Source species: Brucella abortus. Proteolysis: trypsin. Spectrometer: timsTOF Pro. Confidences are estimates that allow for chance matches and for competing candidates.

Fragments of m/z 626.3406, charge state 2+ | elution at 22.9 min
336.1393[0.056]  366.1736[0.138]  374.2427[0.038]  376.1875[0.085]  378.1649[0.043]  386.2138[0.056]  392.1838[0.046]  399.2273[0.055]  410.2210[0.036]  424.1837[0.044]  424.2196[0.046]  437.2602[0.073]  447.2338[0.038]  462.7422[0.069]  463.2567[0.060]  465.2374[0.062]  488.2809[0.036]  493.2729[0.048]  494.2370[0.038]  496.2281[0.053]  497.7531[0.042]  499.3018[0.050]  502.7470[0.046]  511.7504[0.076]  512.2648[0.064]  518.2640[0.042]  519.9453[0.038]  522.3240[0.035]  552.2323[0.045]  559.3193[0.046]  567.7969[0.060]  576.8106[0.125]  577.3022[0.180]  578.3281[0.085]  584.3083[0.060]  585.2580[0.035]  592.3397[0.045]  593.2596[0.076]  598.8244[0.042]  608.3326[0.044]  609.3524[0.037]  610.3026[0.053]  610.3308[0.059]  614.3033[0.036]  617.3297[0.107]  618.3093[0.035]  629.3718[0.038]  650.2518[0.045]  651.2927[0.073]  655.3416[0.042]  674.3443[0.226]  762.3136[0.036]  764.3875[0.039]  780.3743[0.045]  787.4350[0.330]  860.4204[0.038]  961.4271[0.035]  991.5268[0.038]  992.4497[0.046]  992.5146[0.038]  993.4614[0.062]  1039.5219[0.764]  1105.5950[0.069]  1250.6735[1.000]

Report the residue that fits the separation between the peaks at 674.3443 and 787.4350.
With a residue mass of 113.0841, leucine or isoleucine (L/I) matches the gap of 113.0907.

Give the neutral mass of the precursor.
It is 1250.667 Da, since (m/z − 1.00728) × 2 gives that value.

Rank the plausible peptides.
VLN[Deamidated]HLDANLNK 0.99

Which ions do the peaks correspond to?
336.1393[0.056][n/a]  366.1736[0.138][int LN[Deamidated]H]  374.2427[0.038][y3]  376.1875[0.085][n/a]  378.1649[0.043][n/a]  386.2138[0.056][n/a]  392.1838[0.046][n/a]  399.2273[0.055][n/a]  410.2210[0.036][n/a]  424.1837[0.044][n/a]  424.2196[0.046][n/a]  437.2602[0.073][n/a]  447.2338[0.038][b4-H2O]  462.7422[0.069][y8^2]  463.2567[0.060][n/a]  465.2374[0.062][b4]  488.2809[0.036][y4]  493.2729[0.048][n/a]  494.2370[0.038][n/a]  496.2281[0.053][n/a]  497.7531[0.042][n/a]  499.3018[0.050][n/a]  502.7470[0.046][n/a]  511.7504[0.076][y9-NH3^2]  512.2648[0.064][n/a]  518.2640[0.042][n/a]  519.9453[0.038][n/a]  522.3240[0.035][n/a]  552.2323[0.045][n/a]  559.3193[0.046][y5]  567.7969[0.060][y10-H2O^2]  576.8106[0.125][y10^2]  577.3022[0.180][n/a]  578.3281[0.085][b5]  584.3083[0.060][n/a]  585.2580[0.035][n/a]  592.3397[0.045][n/a]  593.2596[0.076][n/a]  598.8244[0.042][n/a]  608.3326[0.044][n/a]  609.3524[0.037][n/a]  610.3026[0.053][n/a]  610.3308[0.059][n/a]  614.3033[0.036][n/a]  617.3297[0.107][precursor-H2O^2]  618.3093[0.035][n/a]  629.3718[0.038][n/a]  650.2518[0.045][n/a]  651.2927[0.073][n/a]  655.3416[0.042][n/a]  674.3443[0.226][y6]  762.3136[0.036][n/a]  764.3875[0.039][b7]  780.3743[0.045][n/a]  787.4350[0.330][y7]  860.4204[0.038][b8-H2O]  961.4271[0.035][n/a]  991.5268[0.038][b9]  992.4497[0.046][n/a]  992.5146[0.038][n/a]  993.4614[0.062][n/a]  1039.5219[0.764][y9]  1105.5950[0.069][n/a]  1250.6735[1.000][n/a]